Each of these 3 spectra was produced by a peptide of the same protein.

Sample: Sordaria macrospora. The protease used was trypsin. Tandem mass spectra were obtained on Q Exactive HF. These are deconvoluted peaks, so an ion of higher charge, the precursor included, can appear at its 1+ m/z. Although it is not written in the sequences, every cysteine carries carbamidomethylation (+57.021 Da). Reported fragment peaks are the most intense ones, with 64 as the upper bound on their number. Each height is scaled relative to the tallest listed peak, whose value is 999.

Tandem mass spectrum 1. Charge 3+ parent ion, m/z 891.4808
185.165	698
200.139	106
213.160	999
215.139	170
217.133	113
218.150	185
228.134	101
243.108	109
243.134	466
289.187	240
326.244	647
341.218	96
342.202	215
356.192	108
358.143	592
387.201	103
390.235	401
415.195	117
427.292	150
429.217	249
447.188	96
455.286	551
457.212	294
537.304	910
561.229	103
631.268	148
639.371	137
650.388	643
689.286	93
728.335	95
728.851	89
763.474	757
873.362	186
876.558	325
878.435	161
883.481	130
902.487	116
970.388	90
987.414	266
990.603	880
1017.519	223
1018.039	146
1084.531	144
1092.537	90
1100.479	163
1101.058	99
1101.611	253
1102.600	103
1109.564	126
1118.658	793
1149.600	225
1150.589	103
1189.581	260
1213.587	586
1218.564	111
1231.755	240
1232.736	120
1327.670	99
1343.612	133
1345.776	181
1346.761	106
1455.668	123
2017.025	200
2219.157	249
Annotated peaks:
185.17 → a2+
200.14 → y2-H2O+
213.16 → b2+
215.14 → internal LE-CO
218.15 → y2+
228.13 → internal NL
243.11 → internal NQ
243.13 → internal LE
289.19 → y3+
326.24 → b3+
341.22 → internal NLL
342.20 → internal VLE
356.19 → internal QNL
390.24 → y4+
427.29 → a4+
429.22 → internal PSPF
447.19 → internal PFSD
455.29 → b4+
537.30 → y5+
561.23 → internal PFSDN
631.27 → internal PSPFSD
639.37 → b6+
650.39 → y6+
689.29 → internal PFSDNQ
763.47 → y7+
876.56 → y8+
990.60 → y9+
1101.06 → y20-NH3++
1118.66 → y10+
1231.76 → y11+
1327.67 → b12+
1345.78 → y12+
2017.03 → y18-NH3+
Shortlist: {"IVLEPSPFSDNQNLQNLLIFTAAK": "secure, 99%"}

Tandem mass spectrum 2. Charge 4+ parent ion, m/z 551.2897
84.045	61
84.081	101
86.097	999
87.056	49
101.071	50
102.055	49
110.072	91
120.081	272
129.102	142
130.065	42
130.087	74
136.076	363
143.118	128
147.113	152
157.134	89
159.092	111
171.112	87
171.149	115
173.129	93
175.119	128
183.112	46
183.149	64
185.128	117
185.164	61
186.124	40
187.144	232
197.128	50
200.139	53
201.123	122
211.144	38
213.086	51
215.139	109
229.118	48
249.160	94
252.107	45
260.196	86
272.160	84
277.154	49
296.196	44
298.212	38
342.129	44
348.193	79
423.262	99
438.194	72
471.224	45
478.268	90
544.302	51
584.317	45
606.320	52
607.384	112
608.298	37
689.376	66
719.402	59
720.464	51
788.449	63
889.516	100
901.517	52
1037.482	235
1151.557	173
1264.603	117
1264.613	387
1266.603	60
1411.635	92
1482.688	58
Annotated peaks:
84.08 → Imm-K-NH3
86.10 → Imm-L/I
87.06 → Imm-N
110.07 → Imm-H
129.10 → y1-H2O+
130.09 → y1-NH3+
136.08 → Imm-Y
143.12 → a2+
147.11 → y1+
157.13 → internal AL-CO
171.11 → b2+
185.13 → internal AL
201.12 → internal DI-CO
229.12 → internal DI
249.16 → internal IY-CO
260.20 → y2+
277.15 → internal IY
298.21 → internal LAI
348.19 → internal AIY
423.26 → y3+
471.22 → b12+++
607.38 → y5+
720.46 → y6+
1037.48 → b9+
1264.61 → b11+
1411.64 → b12+
1482.69 → b13+
Shortlist: {"LGDM(+15.99)VRPHDINM(+15.99)ALAIYLK": "secure, 99%"}

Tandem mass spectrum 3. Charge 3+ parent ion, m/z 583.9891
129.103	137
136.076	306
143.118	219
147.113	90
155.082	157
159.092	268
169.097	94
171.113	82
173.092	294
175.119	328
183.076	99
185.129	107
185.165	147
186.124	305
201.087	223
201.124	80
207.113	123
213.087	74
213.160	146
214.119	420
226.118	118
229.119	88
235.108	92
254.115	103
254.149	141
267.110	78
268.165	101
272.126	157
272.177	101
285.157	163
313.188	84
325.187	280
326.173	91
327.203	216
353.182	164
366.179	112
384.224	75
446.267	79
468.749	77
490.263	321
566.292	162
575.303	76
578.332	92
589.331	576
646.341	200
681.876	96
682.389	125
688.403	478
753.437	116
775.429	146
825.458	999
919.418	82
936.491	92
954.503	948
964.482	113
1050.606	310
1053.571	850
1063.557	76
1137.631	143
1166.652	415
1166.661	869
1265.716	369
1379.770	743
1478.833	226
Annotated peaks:
143.12 → internal AV-CO
171.11 → internal AV
173.09 → a2+
175.12 → y1+
183.08 → b2-H2O+
185.17 → internal VL-CO
186.12 → internal VN-CO
201.09 → b2+
201.12 → internal SI
213.16 → internal VL
214.12 → internal VN
229.12 → internal VE
254.12 → b3-H2O+
267.11 → internal EH
272.13 → b3+
285.16 → internal AVN
313.19 → internal VNV
327.20 → internal NVL
353.18 → b4-H2O+
366.18 → internal VEH
384.22 → internal AVNV
468.75 → y8-H2O++
490.26 → y4+
566.29 → b6-H2O+
589.33 → y5+
681.88 → y12-NH3++
688.40 → y6+
825.46 → y7+
936.49 → y8-H2O+
954.50 → y8+
1053.57 → y9+
1166.65 → y10+
1265.72 → y11+
1379.77 → y12+
1478.83 → y13+
Shortlist: {"EAAVNVLVEHVVSIDR": "secure, 99%"}

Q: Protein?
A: Clathrin heavy chain (SMACR_05963, A0A8S8ZQY1).